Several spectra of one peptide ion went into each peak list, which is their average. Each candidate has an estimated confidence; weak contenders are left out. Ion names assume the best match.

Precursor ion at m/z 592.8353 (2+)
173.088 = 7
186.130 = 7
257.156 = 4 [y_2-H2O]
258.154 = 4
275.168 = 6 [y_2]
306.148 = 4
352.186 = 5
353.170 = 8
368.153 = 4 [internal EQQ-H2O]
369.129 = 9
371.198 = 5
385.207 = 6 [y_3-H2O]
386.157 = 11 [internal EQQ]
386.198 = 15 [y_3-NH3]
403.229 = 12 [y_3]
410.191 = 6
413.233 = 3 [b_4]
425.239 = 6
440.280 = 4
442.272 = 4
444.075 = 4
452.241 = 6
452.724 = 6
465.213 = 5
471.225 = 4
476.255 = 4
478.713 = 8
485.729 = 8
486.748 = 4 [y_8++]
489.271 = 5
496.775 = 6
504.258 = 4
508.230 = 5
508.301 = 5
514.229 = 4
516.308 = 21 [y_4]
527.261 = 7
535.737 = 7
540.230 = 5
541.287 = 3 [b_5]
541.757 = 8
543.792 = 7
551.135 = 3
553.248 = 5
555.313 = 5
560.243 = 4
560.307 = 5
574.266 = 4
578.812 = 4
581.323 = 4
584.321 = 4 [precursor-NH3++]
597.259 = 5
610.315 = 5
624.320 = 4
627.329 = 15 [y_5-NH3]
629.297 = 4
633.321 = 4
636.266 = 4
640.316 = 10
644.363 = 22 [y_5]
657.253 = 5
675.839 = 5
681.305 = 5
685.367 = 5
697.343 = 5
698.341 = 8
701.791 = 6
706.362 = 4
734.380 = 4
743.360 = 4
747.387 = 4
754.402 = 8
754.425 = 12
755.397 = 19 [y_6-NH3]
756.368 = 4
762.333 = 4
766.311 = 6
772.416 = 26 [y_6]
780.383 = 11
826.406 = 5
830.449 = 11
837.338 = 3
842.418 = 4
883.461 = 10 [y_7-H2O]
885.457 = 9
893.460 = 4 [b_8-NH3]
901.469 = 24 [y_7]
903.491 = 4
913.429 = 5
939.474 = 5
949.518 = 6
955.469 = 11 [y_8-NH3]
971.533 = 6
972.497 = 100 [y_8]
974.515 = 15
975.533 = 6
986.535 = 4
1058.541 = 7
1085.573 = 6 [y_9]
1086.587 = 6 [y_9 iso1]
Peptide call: VLAEQQIQQK, probability 99%
Modifications: none
Share of listed intensity explained: 44%
Backbone bonds with an ion: 8 of 9
Order not fixed by the main ion series: Q9-K10

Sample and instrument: The sample was obtained from Zea mays. How were the ions fragmented? By CID.